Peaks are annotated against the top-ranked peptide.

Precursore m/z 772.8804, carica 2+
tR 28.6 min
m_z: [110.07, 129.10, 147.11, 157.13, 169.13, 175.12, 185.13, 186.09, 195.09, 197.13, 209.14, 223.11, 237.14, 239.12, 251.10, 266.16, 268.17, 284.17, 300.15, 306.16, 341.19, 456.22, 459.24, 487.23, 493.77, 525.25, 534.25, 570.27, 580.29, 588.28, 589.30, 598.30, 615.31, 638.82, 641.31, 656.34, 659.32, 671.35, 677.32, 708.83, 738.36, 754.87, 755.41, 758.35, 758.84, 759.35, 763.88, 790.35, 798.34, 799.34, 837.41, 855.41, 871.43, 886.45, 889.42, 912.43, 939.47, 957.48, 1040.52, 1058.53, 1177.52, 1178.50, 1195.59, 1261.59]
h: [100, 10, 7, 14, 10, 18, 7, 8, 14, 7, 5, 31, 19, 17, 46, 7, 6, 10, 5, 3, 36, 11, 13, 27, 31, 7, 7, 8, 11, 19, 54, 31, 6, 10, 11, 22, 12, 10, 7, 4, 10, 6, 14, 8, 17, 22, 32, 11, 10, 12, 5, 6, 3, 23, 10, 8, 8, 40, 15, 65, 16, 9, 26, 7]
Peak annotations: y1 +K 147.11, y2 +H 284.17, y3 +G 341.19, y4 +D 456.22, y6 +SL 656.34, y7 +V 755.41, y8 +M 886.45, y9 +A 957.48, y10 +T 1058.53, y11 +H 1195.59, y11²⁺ 598.30, b2 +SY 251.10, b4 +VH 487.23, b5 +T 588.28, b6 +A 659.32, b7 +M 790.35, b8 +V 889.42, b12 1261.59, y1-H2O 129.10, y2-H2O 266.16, y9-H2O 939.47, y10-H2O 1040.52, y11-H2O²⁺ 589.30, y12-H2O²⁺ 638.82, b5-H2O 570.27, b6-H2O 641.31, a2 223.11, a4 459.24, precursor-H2O²⁺ 763.88, int. GH 195.09, int. VH-CO 209.14, int. VH 237.14, int. HT 239.12, immonium H 110.07
Possible identities:
- SYVHTAMVSLDGHK - very strong, 99%
Modified residues: none; Theoretical neutral mass: 1543.7453 Da; Mass error: +0.6 ppm; Explained intensity: 72%; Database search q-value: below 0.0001; Protein: L-cysteine:1D-myo-inositol 2-amino-2-deoxy-alpha-D-glucopyranoside ligase (mshC, Q0RLV2); Residues: 244-257; Precursor neutral mass: 1543.746 Da; Order not fixed by the main ion series: S1-Y2, S9-L10

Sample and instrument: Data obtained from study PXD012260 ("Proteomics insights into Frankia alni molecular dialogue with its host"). The specimen is from Frankia alni ACN14a. Experimental condition: strain: ACN14a. Protease for the digest: trypsin. Instrument for these spectra: Q Exactive.